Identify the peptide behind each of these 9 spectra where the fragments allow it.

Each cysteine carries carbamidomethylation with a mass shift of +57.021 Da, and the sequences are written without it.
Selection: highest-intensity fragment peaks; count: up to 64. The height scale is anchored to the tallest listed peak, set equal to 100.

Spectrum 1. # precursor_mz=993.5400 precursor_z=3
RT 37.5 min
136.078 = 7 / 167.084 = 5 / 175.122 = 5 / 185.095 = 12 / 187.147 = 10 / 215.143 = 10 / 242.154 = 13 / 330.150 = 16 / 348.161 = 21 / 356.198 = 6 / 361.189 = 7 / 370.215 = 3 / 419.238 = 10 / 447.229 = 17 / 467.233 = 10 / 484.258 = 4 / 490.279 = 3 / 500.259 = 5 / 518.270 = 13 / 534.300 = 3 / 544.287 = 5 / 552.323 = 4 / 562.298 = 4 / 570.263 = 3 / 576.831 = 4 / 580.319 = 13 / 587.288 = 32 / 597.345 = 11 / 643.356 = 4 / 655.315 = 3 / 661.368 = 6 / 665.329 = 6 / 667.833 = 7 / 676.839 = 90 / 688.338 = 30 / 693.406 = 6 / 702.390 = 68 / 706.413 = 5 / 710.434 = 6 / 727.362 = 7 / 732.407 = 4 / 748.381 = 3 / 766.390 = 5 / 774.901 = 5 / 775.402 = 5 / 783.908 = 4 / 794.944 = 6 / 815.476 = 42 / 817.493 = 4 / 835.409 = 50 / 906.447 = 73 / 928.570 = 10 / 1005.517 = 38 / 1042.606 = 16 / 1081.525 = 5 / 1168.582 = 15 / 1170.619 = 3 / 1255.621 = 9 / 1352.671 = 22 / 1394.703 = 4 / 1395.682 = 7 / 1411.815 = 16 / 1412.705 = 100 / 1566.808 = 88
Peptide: [+42.0106]-TVDGPSGKLWRDGRGALQNIIPASTGAAK (confidence 60%)
Ions assigned:
- 534.300: y6
- 702.390: y8
- 815.476: y9
- 928.570: y10
- 1042.606: y11
- 1411.815: y15
- 706.413: y15²⁺
- 576.831: y12-H2O²⁺
- 766.390: b8-H2O
- 1394.703: b13-NH3
- 215.143: a2

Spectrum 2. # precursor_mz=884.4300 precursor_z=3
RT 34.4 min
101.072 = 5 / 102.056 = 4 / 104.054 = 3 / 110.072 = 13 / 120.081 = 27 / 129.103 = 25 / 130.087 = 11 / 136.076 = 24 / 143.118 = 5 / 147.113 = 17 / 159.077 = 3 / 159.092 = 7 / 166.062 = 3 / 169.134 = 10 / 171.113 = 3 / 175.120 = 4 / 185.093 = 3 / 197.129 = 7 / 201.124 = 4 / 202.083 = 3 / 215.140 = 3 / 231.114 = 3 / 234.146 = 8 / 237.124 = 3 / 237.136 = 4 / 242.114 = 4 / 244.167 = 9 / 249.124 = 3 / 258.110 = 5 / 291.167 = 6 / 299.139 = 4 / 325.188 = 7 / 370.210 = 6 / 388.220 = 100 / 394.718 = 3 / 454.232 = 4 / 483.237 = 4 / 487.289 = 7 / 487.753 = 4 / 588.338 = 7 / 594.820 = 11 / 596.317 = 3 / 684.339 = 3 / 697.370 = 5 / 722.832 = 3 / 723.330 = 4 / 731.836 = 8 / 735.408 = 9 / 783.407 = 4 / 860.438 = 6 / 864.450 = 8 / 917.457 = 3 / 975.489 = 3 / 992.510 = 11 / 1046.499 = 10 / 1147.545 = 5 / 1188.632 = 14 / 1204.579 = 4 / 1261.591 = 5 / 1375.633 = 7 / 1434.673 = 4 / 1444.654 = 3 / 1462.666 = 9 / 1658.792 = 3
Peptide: YYRITYGETGGNSPVQEFTVPGSK with an M+1 precursor (confidence 90%)
Order not fixed by the main ion series: Y1-R3, P14-V15
Ions assigned:
- 147.113: y1
- 234.146: y2
- 291.167: y3
- 388.220: y4
- 487.289: y5
- 588.338: y6
- 735.408: y7
- 864.450: y8
- 992.510: y9
- 1188.632: y11
- 594.820: y11²⁺
- 483.237: b3
- 596.317: b4
- 697.370: b5
- 860.438: b6
- 917.457: b7
- 1046.499: b8
- 1147.545: b9
- 1204.579: b10
- 1261.591: b11
- 1375.633: b12
- 1462.666: b13
- 731.836: b13²⁺
- 1658.792: b15
- 129.103: y1-H2O
- 130.087: y1-NH3
- 370.210: y4-H2O
- 975.489: y9-NH3
- 487.753: y9-H2O²⁺
- 1444.654: b13-H2O
- 722.832: b13-H2O²⁺
- 723.330: b13-NH3²⁺
- 299.139: a2
- 1434.673: a13
- 159.077: internal-TG
- 169.134: internal-PV-CO
- 185.093: internal-SP
- 197.129: internal-PV
- 201.124: internal-TV
- 202.083: internal-NS
- 215.140: internal-IT
- 231.114: internal-FT-H2O
- 242.114: internal-PGS
- 249.124: internal-FT
- 258.110: internal-QE
- 325.188: internal-PVQ
- 454.232: internal-PVQE
- 101.072: imm. Q
- 102.056: imm. E
- 120.081: imm. F
- 136.076: imm. Y

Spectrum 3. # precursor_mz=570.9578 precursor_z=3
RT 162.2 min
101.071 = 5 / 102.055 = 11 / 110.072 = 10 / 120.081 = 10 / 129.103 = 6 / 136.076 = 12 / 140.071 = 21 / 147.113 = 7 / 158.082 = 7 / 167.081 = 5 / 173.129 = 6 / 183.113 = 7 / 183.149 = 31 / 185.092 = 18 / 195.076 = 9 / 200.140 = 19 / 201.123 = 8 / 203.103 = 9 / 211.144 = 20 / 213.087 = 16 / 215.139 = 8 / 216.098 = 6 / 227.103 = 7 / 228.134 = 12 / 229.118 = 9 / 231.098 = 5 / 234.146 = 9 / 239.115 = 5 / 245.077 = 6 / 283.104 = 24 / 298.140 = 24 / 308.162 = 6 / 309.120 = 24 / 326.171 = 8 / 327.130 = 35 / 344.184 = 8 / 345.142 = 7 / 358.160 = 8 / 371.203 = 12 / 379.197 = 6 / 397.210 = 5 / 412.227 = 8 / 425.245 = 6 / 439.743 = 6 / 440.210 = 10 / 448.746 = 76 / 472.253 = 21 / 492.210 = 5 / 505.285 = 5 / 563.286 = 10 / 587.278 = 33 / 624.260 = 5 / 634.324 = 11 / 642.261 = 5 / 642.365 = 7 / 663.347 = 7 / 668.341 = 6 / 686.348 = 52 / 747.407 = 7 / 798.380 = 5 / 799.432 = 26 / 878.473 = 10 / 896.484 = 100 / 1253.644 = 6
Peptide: [+42.0106]-ETNLDSLPLVDTHSK (confidence 99%)
Order not fixed by the main ion series: E1-S6
Ions assigned:
- 147.113: y1
- 234.146: y2
- 371.203: y3
- 472.253: y4
- 587.278: y5
- 686.348: y6
- 799.432: y7
- 896.484: y8
- 448.746: y8²⁺
- 505.285: y9²⁺
- 129.103: y1-H2O
- 668.341: y6-H2O
- 878.473: y8-H2O
- 439.743: y8-H2O²⁺
- 173.129: internal-SL-CO
- 183.113: internal-SL-H2O
- 183.149: internal-LP-CO
- 200.140: internal-NL-CO
- 201.123: internal-SL
- 211.144: internal-LP
- 216.098: internal-TN
- 228.134: internal-NL
- 229.118: internal-LD
- 239.115: internal-TH
- 663.347: internal-PLVDTH
- 102.055: imm. E
- 110.072: imm. H

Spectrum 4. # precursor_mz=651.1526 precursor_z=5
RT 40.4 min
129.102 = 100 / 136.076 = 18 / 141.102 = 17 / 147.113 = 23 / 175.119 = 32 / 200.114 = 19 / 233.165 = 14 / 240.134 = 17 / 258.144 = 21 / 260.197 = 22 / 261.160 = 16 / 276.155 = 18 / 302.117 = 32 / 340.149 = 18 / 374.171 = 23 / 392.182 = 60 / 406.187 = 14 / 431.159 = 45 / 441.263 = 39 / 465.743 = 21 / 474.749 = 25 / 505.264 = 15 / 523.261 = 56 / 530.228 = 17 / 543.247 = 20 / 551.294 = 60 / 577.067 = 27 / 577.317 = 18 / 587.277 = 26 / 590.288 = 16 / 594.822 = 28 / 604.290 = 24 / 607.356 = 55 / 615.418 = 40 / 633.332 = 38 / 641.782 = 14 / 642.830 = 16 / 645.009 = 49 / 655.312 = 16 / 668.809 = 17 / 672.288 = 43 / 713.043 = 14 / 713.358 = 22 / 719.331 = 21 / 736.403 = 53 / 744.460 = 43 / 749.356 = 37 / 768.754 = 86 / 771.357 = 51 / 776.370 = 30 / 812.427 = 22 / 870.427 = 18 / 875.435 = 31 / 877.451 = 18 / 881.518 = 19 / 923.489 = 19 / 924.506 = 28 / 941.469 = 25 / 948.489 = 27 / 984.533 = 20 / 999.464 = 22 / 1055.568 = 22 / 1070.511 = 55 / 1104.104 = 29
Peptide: [+43.0058]-RPPEPEKAPPAAPTRPSALELKVEELEEK (confidence 90%)
Order not fixed by the main ion series: P2-E4, P5-E6, P13-K22, E24-E27
Ions assigned:
- 147.113: y1
- 276.155: y2
- 776.370: y6
- 875.435: y7
- 984.533: y17²⁺
- 1055.568: y19²⁺
- 1104.104: y20²⁺
- 736.403: y20³⁺
- 768.754: y21³⁺
- 200.114: b1
- 523.261: b4
- 749.356: b6
- 877.451: b7
- 948.489: b8
- 474.749: b8²⁺
- 642.830: b12²⁺
- 129.102: y1-H2O
- 258.144: y2-H2O
- 465.743: b8-H2O²⁺
- 240.134: internal-PAA

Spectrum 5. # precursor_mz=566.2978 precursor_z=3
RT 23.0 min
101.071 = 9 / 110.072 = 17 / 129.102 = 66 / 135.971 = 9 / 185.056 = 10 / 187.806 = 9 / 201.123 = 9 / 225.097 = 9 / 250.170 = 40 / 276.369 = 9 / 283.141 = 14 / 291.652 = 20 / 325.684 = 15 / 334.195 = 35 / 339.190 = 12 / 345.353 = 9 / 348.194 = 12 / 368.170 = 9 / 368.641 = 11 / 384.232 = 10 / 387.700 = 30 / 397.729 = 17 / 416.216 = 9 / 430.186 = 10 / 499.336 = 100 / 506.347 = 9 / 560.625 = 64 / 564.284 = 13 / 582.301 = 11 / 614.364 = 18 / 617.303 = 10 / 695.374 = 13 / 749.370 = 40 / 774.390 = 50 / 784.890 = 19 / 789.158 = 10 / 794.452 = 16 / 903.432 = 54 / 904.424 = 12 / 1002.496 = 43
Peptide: KASAHSIVECDPVRK (confidence 99%)
Order not fixed by the main ion series: S3-S6, P12-K15
Ions assigned:
- 499.336: y4
- 250.170: y4²⁺
- 614.364: y5
- 774.390: y6
- 387.700: y6²⁺
- 903.432: y7
- 1002.496: y8
- 749.370: y13²⁺
- 784.890: y14²⁺
- 582.301: b6
- 291.652: b6²⁺
- 695.374: b7
- 348.194: b7²⁺
- 794.452: b8
- 397.729: b8²⁺
- 129.102: y1-H2O
- 564.284: b6-H2O
- 283.141: b6-NH3²⁺
- 339.190: b7-H2O²⁺
- 560.625: p-NH3³⁺
- 201.123: internal-SI
- 225.097: internal-HS
- 110.072: imm. H

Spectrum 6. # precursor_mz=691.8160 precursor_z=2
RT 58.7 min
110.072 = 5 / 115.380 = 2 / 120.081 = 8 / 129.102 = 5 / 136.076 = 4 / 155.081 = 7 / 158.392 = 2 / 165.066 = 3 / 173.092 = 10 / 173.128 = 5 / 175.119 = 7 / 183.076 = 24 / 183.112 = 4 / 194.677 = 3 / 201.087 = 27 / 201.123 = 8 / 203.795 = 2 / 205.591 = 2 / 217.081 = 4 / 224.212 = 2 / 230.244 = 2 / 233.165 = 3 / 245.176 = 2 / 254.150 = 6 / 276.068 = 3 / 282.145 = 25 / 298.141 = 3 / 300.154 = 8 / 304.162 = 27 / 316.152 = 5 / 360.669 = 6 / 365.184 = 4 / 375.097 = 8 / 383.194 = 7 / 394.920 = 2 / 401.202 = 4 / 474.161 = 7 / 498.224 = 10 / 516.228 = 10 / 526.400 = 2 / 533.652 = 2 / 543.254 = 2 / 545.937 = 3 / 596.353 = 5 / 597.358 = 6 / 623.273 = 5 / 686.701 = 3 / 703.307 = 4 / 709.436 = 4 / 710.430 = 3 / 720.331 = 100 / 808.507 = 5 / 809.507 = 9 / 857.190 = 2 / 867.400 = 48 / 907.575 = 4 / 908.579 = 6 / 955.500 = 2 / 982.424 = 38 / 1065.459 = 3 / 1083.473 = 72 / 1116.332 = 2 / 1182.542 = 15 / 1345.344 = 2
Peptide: [+42.0106]-GTVTDFPGFDER (confidence 99%)
Order not fixed by the main ion series: G1-T2, G8-D10
Ions assigned:
- 175.119: y1
- 304.162: y2
- 623.273: y5
- 720.331: y6
- 360.669: y6²⁺
- 867.400: y7
- 982.424: y8
- 1083.473: y9
- 1182.542: y10
- 201.087: b2
- 300.154: b3
- 401.202: b4
- 516.228: b5
- 703.307: y6-NH3
- 1065.459: y9-H2O
- 183.076: b2-H2O
- 282.145: b3-H2O
- 383.194: b4-H2O
- 498.224: b5-H2O
- 173.092: a2
- 155.081: internal-PG
- 173.128: internal-TV-CO
- 183.112: internal-TV-H2O
- 201.123: internal-TV
- 217.081: internal-TD
- 298.141: internal-VTD-H2O
- 316.152: internal-VTD
- 120.081: imm. F

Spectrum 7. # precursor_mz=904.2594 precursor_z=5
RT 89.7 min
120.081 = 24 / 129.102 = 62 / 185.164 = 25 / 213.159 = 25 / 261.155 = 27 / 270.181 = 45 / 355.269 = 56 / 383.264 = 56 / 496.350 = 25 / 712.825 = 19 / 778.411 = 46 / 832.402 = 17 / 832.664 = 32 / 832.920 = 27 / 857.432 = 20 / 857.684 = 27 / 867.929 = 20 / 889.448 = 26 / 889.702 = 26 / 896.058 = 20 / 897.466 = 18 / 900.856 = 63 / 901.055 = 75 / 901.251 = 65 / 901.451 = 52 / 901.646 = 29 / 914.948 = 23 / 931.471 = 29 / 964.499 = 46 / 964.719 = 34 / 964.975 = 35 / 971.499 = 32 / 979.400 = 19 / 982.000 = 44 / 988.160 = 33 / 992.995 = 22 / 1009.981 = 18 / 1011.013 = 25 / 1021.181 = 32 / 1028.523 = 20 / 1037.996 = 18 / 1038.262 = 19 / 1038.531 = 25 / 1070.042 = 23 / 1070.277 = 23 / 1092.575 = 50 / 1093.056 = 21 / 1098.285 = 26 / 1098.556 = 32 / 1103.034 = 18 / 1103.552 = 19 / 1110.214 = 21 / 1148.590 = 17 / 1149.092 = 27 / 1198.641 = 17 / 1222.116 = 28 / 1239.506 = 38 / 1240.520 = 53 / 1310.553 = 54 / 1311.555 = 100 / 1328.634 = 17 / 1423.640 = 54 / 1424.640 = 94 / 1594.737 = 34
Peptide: KLQIQCVVEDDKVGTDLLEEEITKFEEHVQSVDIAAFNK (confidence 90%)
Order not fixed by the main ion series: K1-D11, G14-T15, L18-E21, K24-V29, S31-V32, D33-F37, N38-K39
Ions assigned:
- 261.155: y2
- 778.411: y7
- 964.499: y9
- 1092.575: y10
- 931.471: y16²⁺
- 982.000: y17²⁺
- 1038.531: y18²⁺
- 988.160: y26³⁺
- 1021.181: y27³⁺
- 1328.634: b11
- 857.432: b15²⁺
- 914.948: b16²⁺
- 971.499: b17²⁺
- 129.102: y1-H2O
- 1148.590: b20-NH3²⁺
- 900.856: p-NH3⁵⁺
- 120.081: imm. F
- 901.055: p-NH3⁵⁺ 13C
- 901.251: p-NH3⁵⁺ 13C2
- 901.451: p-NH3⁵⁺ 13C3
- 1149.092: b20-NH3²⁺ 13C

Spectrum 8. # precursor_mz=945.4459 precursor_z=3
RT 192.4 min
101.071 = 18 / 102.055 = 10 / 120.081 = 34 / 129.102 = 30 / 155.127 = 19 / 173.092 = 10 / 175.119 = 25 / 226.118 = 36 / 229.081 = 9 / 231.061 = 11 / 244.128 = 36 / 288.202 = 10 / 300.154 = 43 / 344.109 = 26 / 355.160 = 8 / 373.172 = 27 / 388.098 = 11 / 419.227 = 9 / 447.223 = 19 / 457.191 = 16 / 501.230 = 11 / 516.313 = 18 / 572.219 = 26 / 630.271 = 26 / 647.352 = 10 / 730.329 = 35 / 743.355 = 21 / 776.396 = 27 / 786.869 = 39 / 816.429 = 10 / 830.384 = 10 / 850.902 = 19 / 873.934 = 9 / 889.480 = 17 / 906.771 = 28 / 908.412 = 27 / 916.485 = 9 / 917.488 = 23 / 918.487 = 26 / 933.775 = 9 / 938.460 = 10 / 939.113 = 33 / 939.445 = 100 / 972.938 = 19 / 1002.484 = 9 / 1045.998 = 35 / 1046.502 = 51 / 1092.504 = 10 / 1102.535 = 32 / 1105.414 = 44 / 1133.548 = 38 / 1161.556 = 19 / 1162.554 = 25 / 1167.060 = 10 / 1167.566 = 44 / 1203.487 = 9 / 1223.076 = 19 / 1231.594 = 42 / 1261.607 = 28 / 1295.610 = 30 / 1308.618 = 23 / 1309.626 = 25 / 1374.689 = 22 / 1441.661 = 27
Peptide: DKEQELSEEDKQLQDELEMLVER with an M+1 precursor (confidence 90%)
Order not fixed by the main ion series: E8-Q12, L20-E22
Ions assigned:
- 175.119: y1
- 516.313: y4
- 647.352: y5
- 776.396: y6
- 889.480: y7
- 1133.548: y9
- 1261.607: y10
- 1374.689: y11
- 1002.484: y16²⁺
- 1045.998: y17²⁺
- 1102.535: y18²⁺
- 1167.060: y19²⁺
- 1295.610: y21²⁺
- 906.771: y22³⁺
- 244.128: b2
- 373.172: b3
- 501.230: b4
- 630.271: b5
- 743.355: b6
- 830.384: b7
- 730.329: b12²⁺
- 786.869: b13²⁺
- 850.902: b14²⁺
- 908.412: b15²⁺
- 972.938: b16²⁺
- 226.118: b2-H2O
- 355.160: b3-H2O
- 939.113: p-H2O³⁺
- 939.445: p-NH3³⁺
- 101.071: imm. Q
- 102.055: imm. E
- 1046.502: y17²⁺ 13C
- 1167.566: y19²⁺ 13C

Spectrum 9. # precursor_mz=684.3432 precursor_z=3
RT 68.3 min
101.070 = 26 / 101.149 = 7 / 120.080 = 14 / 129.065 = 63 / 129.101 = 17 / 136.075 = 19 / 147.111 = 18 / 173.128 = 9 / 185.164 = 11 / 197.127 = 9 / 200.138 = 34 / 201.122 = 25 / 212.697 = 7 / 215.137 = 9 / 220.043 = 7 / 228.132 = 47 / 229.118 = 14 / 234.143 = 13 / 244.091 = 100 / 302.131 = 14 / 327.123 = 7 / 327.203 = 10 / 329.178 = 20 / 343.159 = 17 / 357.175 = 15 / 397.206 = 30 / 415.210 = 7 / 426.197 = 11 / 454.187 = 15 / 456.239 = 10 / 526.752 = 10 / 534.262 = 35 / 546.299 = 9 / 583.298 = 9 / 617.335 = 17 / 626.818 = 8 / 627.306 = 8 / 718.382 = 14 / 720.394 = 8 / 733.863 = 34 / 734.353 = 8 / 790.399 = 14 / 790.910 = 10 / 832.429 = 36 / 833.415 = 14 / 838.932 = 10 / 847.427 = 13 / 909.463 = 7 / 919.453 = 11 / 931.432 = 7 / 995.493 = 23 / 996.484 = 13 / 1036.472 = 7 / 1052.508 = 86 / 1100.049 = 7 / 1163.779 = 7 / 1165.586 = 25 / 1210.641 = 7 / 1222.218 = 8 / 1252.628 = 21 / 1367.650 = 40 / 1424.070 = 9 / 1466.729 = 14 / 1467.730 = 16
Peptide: GADLNLVDSLGYNALHYSK with an M+1 precursor (confidence 85%)
Order not fixed by the main ion series: G1-A2, A14-L15
Ions assigned:
- 147.111: y1
- 234.143: y2
- 397.206: y3
- 534.262: y4
- 718.382: y6
- 832.429: y7
- 995.493: y8
- 1052.508: y9
- 526.752: y9²⁺
- 1165.586: y10
- 583.298: y10²⁺
- 1252.628: y11
- 626.818: y11²⁺
- 1367.650: y12
- 1466.729: y13
- 733.863: y13²⁺
- 790.399: y14²⁺
- 847.427: y15²⁺
- 129.065: b2
- 244.091: b3
- 357.175: b4
- 129.101: y1-H2O
- 454.187: b5-NH3
- 101.070: a2
- 329.178: a4
- 173.128: internal-SL-CO
- 200.138: internal-LN-CO
- 201.122: internal-SL
- 228.132: internal-LN
- 229.118: internal-DL
- 302.131: internal-VDS
- 327.203: internal-NLV
- 343.159: internal-DLN
- 456.239: internal-DLNL
- 136.075: imm. Y
- 1467.730: y13 13C

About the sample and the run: Organism(s): Homo sapiens. Cleaved with trypsin. Which fragmentation method? HCD.